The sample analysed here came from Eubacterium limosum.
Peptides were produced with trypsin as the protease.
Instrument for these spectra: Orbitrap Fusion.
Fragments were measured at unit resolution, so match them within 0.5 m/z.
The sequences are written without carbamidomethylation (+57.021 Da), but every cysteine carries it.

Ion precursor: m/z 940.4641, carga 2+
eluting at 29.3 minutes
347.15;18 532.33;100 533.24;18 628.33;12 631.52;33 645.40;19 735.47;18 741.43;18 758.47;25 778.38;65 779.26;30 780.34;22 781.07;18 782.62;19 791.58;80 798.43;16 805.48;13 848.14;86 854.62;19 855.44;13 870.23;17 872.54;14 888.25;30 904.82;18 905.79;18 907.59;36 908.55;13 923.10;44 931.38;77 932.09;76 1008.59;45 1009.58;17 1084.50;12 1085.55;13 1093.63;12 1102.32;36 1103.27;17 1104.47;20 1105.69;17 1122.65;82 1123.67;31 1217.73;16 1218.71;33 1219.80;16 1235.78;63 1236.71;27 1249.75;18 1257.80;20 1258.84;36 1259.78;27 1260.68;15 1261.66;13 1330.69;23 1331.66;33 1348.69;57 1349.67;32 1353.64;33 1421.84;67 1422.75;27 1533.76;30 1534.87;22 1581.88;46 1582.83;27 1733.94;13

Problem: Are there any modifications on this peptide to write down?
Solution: Modifications to report: none.

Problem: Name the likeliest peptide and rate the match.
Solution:
* NALCGELNTEFVGQTVK - near certain

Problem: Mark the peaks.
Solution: y3 347.15; y5 532.33; y6 631.52; y7 778.38; y8 907.59; y9 1008.59; y10 1122.65; y11 1235.78; y13 1421.84; y14 1581.88; y14^2 791.58; y15^2 848.14; b6 645.40; b7 758.47; b8 872.54; b11 1249.75; b12 1348.69; b14 1533.76; b16 1733.94; y11-H2O 1217.73; y11-NH3 1218.71; y14-H2O^2 782.62; b6-NH3 628.33; b7-NH3 741.43; b10-H2O 1084.50; b10-NH3 1085.55; b12-H2O 1330.69; b12-NH3 1331.66; precursor-H2O^2 931.38; y5 iso1 533.24; y7 iso1 779.26; y8 iso1 908.55; y9 iso1 1009.58; y10 iso1 1123.67; y11-NH3 iso1 1219.80; y11 iso1 1236.71; b12 iso1 1349.67; y13 iso1 1422.75; b14 iso1 1534.87; y14 iso1 1582.83

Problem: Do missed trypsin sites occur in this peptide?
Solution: None.